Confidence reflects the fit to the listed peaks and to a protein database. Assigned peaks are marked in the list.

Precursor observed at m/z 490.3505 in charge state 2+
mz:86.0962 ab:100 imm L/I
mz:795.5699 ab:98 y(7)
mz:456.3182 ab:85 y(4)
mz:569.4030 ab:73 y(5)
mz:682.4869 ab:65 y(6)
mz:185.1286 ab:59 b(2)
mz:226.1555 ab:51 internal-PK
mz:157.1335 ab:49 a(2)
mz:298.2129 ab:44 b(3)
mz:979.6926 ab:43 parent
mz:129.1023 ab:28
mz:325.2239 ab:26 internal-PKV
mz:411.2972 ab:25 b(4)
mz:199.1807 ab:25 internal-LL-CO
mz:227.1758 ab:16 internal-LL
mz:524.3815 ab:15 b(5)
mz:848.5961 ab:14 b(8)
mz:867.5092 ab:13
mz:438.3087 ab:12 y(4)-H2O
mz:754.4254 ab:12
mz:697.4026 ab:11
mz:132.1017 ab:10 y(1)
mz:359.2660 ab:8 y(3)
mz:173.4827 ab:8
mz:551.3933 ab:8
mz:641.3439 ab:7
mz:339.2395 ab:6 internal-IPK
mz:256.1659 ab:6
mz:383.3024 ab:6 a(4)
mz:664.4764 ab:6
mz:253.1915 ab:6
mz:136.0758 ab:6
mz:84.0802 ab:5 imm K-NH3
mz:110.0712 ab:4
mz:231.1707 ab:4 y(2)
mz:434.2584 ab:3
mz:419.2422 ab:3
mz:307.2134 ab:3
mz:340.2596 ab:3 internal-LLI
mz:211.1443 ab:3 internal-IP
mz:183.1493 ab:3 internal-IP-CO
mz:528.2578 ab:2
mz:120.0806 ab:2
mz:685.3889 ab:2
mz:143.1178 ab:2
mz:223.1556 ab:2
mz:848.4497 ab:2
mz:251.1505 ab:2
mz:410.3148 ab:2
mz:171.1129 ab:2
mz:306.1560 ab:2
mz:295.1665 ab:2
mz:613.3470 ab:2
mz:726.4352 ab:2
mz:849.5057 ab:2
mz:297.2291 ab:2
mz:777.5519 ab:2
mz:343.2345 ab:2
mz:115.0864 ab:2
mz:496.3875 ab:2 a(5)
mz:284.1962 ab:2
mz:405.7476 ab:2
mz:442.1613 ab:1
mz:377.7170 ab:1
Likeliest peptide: ALLIIPKVL (almost certain, 99%)
Calculated mass: 978.6841 Da
Share of listed intensity explained: 84%
Bond coverage: 7 of 8
Measured neutral mass: 978.686 Da

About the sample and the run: Sample from Homo sapiens. The sample: run type: fraction series; strain: SK-N-MC expressing HLA-A*02:01; material: cells; health: Ewing sarcoma; treatment: untreated; extract: HLA class I peptides (bb7.2 immunoprecipitation); fraction: 10. The peptides under study were measured in the absence of a protease digestion step. The spectra were recorded on Orbitrap Fusion.